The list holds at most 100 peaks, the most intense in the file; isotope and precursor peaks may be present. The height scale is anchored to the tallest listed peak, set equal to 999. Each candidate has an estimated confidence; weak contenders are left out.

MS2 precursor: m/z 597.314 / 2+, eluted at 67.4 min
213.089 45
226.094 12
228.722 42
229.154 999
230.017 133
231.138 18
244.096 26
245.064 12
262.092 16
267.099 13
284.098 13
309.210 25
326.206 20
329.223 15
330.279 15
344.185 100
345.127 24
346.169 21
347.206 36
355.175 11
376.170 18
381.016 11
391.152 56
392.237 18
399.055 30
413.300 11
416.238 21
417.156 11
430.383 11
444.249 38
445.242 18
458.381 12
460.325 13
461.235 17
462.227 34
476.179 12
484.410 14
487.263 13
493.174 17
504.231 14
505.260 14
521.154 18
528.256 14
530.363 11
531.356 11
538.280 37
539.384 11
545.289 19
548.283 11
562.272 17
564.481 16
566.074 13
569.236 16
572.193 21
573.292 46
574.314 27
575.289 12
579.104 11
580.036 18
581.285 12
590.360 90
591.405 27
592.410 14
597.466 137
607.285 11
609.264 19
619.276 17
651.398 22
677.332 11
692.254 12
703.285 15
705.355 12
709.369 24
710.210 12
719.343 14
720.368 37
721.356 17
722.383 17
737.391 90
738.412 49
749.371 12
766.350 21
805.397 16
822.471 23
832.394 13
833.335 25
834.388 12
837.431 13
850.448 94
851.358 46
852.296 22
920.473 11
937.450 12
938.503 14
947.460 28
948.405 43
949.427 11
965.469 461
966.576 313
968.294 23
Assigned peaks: 229.154 -> y2; 344.185 -> y3; 347.206 -> b3; 461.235 -> b4; 850.448 -> b7; 965.469 -> b8; 719.343 -> b6-H2O; 947.460 -> b8-H2O; 213.089 -> int. DP; 244.096 -> int. NE
Proposed peptides:
#1 KAFNEFLDPL: 99%
PTMs: none; Molecular formula: C57H84N12O16; Matched intensity: 43%; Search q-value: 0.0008; Measured neutral mass: 1192.613 Da; Specificity: one end was not made by the enzyme; Residues whose order the peaks leave open: K1-F3, E5-L7, P9-L10

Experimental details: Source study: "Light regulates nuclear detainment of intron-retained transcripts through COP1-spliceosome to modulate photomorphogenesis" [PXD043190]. The specimen is from Arabidopsis thaliana. Recorded for this sample: genotype: DCS5 overexpression (YFP tag); treatment: immunoprecipitation bait DCS5 (YFP tag). Protease used: trypsin. Measured on Orbitrap Fusion (HCD).